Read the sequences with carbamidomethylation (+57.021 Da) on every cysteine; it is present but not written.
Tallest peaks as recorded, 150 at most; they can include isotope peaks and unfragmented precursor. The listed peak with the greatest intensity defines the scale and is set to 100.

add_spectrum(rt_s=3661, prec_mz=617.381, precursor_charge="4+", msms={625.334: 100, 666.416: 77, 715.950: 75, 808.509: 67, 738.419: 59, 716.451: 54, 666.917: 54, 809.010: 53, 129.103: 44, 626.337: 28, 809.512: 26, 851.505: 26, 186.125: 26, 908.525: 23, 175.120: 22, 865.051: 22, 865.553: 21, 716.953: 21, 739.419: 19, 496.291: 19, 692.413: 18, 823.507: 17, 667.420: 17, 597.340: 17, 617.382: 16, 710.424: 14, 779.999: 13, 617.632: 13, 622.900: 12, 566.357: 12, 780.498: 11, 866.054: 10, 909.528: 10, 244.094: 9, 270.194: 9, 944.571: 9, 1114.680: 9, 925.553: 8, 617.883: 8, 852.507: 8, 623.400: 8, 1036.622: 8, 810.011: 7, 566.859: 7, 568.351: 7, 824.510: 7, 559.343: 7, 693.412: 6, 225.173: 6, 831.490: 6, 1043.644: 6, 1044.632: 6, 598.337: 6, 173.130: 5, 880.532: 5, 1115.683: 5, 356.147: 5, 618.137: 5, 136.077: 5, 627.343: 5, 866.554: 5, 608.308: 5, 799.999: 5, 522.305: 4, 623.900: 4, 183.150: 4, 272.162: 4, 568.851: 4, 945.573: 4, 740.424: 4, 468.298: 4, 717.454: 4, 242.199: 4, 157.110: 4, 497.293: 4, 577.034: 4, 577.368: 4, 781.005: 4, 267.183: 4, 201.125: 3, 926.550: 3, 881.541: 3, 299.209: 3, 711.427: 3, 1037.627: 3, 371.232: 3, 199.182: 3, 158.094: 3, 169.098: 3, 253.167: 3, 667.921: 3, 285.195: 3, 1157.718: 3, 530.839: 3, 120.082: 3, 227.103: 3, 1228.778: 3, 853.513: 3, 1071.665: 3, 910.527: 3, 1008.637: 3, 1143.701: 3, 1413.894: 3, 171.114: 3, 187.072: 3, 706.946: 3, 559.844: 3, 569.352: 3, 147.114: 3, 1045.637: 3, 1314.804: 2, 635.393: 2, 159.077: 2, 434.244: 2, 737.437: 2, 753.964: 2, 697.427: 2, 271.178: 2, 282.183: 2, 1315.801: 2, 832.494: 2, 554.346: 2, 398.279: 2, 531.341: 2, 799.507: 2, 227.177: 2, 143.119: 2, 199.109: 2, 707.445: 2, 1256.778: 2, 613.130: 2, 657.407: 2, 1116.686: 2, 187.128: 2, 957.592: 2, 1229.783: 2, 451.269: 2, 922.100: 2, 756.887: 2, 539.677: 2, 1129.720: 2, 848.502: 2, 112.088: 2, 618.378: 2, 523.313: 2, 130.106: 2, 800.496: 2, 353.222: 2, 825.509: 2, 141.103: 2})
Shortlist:
1) RIPEEILGKVSIAVLRGLAYLR: secure
Modified residues: none; Chemical formula: C113H196N32O29; Protein match: Dual specificity mitogen-activated protein kinase kinase 2 (MAP2K2, P36507); Residues: 164-185; Neutral mass: 2465.495 Da; Order not shown by the fragments: R1-I2, P3-E4, V14-R16, Y20-L21
Fragment annotation:
imm. R-NH3: 112.088
imm. Y: 136.077
int LG-CO: 143.119
y1-H2O: 157.110
y1-NH3: 158.094
int LG: 171.114
int SI-CO: 173.130
y1: 175.120
int GK: 186.125
int GK+i: 187.128
int PE-CO: 199.109
int IL-CO: 199.182
int SI: 201.125
int PE: 227.103
int IL: 227.177
a2: 242.199
b2-NH3: 253.167
b2: 270.194
y2-NH3: 271.178
int SIA: 272.162
int GKV: 285.195
int LGK: 299.209
int PEE: 356.147
int VSIA: 371.232
int LGKV: 398.279
y3-NH3: 434.244
y3: 451.269
a4: 468.298
b4: 496.291
b4+i: 497.293
y4: 522.305
y4+i: 523.313
y9²⁺: 530.839
y9²⁺+i: 531.341
b10-H2O²⁺: 559.343
b10-H2O²⁺+i: 559.844
y10²⁺: 566.357
y10²⁺+i: 566.859
b10²⁺: 568.351
b10²⁺+i: 568.851
b10²⁺+2i: 569.352
y16³⁺: 577.034
y16³⁺+i: 577.368
a5: 597.340
b5-NH3: 608.308
precursor-NH3⁴⁺: 613.130
precursor⁴⁺: 617.382
precursor⁴⁺+i: 617.632
precursor⁴⁺+2i: 617.883
precursor⁴⁺+3i: 618.137
y11²⁺: 622.900
y11²⁺+i: 623.400
y11²⁺+2i: 623.900
b5: 625.334
b5+i: 626.337
b5+2i: 627.343
y5: 635.393
y12-H2O²⁺: 657.407
y12²⁺: 666.416
y12²⁺+i: 666.917
y12²⁺+2i: 667.420
y12²⁺+3i: 667.921
y6: 692.413
y6+i: 693.412
y13-H2O²⁺: 706.946
y13-H2O²⁺+i: 707.445
a6: 710.424
a6+i: 711.427
y13²⁺: 715.950
y13²⁺+i: 716.451
y13²⁺+2i: 716.953
y13²⁺+3i: 717.454
b6: 738.419
b6+i: 739.419
b6+2i: 740.424
y14²⁺: 779.999
y14²⁺+i: 780.498
y14²⁺+2i: 781.005
y15-H2O²⁺: 799.507
y15-NH3²⁺: 799.999
y15-NH3²⁺+i: 800.496
y15²⁺: 808.509
y15²⁺+i: 809.010
y15²⁺+2i: 809.512
y15²⁺+3i: 810.011
a7: 823.507
a7+i: 824.510
a7+2i: 825.509
y7-NH3: 831.490
y7-NH3+i: 832.494
b7: 851.505
b7+i: 852.507
b7+2i: 853.513
y16²⁺: 865.051
y16²⁺+i: 865.553
y16²⁺+2i: 866.054
y16²⁺+3i: 866.554
a8: 880.532
a8+i: 881.541
b8: 908.525
b8+i: 909.528
b8+2i: 910.527
y8-NH3: 944.571
y8-NH3+i: 945.573
b9: 1036.622
b9+i: 1037.627
y9-NH3: 1043.644
y10-NH3: 1114.680
y10-NH3+i: 1115.683
y10-NH3+2i: 1116.686
y12-NH3: 1314.804
y12-NH3+i: 1315.801

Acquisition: The sample was sourced from Homo sapiens. Cleavage enzyme: trypsin. Acquired with HCD fragmentation.